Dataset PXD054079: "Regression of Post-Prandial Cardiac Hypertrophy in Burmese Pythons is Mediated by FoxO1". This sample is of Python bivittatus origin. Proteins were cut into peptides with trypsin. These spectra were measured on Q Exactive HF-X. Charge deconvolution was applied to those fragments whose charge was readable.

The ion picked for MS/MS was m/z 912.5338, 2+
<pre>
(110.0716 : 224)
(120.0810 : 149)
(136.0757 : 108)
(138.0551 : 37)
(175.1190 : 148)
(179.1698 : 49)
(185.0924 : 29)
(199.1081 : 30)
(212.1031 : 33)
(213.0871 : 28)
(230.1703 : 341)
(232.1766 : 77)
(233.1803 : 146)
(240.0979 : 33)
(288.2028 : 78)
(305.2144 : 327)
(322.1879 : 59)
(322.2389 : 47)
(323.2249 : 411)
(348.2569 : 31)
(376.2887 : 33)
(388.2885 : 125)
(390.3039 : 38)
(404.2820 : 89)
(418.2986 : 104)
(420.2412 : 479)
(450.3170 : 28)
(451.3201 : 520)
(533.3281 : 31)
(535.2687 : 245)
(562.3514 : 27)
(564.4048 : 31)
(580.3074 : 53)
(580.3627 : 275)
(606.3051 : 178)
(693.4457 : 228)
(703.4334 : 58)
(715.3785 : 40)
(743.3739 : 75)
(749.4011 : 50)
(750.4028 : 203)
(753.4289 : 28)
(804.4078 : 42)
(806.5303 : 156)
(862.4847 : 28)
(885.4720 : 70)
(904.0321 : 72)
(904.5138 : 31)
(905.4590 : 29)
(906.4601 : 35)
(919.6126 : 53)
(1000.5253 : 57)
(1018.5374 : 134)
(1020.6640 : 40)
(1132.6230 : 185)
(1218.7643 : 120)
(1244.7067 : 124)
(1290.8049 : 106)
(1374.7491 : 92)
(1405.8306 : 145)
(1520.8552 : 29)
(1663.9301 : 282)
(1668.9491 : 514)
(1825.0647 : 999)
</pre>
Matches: {"(+304.21)-N(+0.98)DAPTTLLLEK(+304.21)": 0.99}
Precursor mass error: -0.4 ppm
Intensity explained: 35%
Bonds covered: 9 of 10
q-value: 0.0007
Source protein: Geranylgeranyl transferase type-2 subunit beta (RABGGTB, A0A9F2R6T3)
Species: Python bivittatus
Observed mass: 1823.053 Da
Ions assigned: 305.2144 -> cleaved tag; 420.2412 -> b1; 451.3201 -> y1; 535.2687 -> b2; 562.3514 -> y2-H2O; 580.3627 -> y2; 606.3051 -> b3; 693.4457 -> y3; 804.4078 -> b5; 806.5303 -> y4; 905.4590 -> b6; 919.6126 -> y5; 1000.5253 -> b7-H2O; 1018.5374 -> b7; 1020.6640 -> y6; 1218.7643 -> y8; 1244.7067 -> b9